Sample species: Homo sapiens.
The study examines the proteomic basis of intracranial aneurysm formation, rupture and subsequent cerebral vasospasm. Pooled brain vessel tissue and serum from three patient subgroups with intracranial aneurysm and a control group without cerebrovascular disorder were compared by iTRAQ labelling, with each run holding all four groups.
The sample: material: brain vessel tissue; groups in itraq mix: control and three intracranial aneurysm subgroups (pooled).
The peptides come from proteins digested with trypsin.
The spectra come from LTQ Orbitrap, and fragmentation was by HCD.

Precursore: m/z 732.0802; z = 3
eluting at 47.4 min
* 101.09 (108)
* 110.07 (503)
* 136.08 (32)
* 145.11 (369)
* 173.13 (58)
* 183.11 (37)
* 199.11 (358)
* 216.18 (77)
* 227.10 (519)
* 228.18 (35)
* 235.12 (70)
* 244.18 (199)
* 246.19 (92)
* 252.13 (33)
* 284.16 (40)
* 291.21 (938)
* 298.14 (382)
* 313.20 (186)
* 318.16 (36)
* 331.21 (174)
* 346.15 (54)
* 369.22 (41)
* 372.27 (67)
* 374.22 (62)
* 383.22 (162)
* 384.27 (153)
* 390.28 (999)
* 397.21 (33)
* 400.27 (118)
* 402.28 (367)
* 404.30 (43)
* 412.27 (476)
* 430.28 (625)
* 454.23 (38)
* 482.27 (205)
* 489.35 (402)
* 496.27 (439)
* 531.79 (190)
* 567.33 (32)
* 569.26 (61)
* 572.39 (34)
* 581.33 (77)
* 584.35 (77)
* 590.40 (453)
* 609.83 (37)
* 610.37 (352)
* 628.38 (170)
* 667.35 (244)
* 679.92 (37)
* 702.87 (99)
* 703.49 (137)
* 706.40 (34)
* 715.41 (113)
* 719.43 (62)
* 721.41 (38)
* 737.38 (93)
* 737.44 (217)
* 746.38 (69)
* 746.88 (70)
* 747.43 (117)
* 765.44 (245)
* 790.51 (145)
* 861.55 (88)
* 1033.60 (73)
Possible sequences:
  (+144.10)-VSVPTHPEAVGDASLTVVK(+144.10)	99%
Modified residues: an iTRAQ 4-plex tag on the N-terminus and an iTRAQ 4-plex tag on K19; Chemical formula: C92[13C]6H164N24[15N]2O30; Monoisotopic mass: 2193.2249 Da; Share of listed intensity explained: 89%; Protein: Versican core protein (VCAN, P13611); Protein positions: 101-119; Observed mass: 2193.219 Da
Marked peaks: 291.21 y1, 390.28 y2, 489.35 y3, 590.40 y4, 703.49 y5, 790.51 y6, 861.55 y7, 1033.60 y9, 715.41 y13++, 244.18 b1, 331.21 b2, 430.28 b3, 628.38 b5, 765.44 b6, 383.22 b6++, 496.27 b8++, 531.79 b9++, 581.33 b10++, 609.83 b11++, 667.35 b12++, 702.87 b13++, 746.38 b14++, 372.27 y2-H2O, 572.39 y4-H2O, 706.40 y13-H2O++, 313.20 b2-H2O, 412.27 b3-H2O, 610.37 b5-H2O, 747.43 b6-H2O, 374.22 b6-H2O++, 737.38 b14-H2O++, 216.18 a1, 402.28 a3, 737.44 a6, 199.11 internal-PT, 227.10 internal-PE, 235.12 internal-HP, 284.16 internal-SVP, 298.14 internal-PEA, 397.21 internal-PEAV, 454.23 internal-PEAVG, 569.26 internal-PEAVGD, 110.07 immonium H, 145.11 whole tag, 746.88 b14++ iso1